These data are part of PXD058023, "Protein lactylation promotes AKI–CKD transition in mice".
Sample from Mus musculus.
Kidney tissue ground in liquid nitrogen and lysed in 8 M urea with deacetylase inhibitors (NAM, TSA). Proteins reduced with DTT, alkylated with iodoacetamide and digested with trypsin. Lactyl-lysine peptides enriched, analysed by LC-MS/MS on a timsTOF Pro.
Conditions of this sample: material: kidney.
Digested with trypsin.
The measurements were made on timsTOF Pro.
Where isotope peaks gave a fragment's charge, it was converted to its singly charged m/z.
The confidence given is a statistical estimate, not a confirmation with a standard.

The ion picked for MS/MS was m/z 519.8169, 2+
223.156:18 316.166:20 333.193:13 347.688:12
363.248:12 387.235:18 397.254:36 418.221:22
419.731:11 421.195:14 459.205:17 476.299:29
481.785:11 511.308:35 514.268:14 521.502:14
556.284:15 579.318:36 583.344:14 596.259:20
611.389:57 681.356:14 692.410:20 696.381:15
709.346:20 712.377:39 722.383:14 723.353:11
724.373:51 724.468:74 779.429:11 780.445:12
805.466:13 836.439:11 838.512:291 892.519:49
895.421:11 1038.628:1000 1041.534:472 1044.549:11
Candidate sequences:
- SLNLK[+86.0368]HIK - 0.90
Theoretical neutral mass: 1037.6233 Da; Cleavages seen: 7 of 7; Protein match: Spliceosome RNA helicase Ddx39b (Ddx39b, Q9Z1N5); Position in protein: 184-191; Species: Mus musculus; Neutral mass: 1037.619 Da
Assignments: {"397.254": "y3", "476.299": "y7^2+", "511.308": "precursor-NH3^2+", "579.318": "internal NLK[+86.0368]H", "611.389": "y4", "724.468": "y5", "779.429": "b6", "838.512": "y6", "892.519": "b7", "1038.628": "precursor"}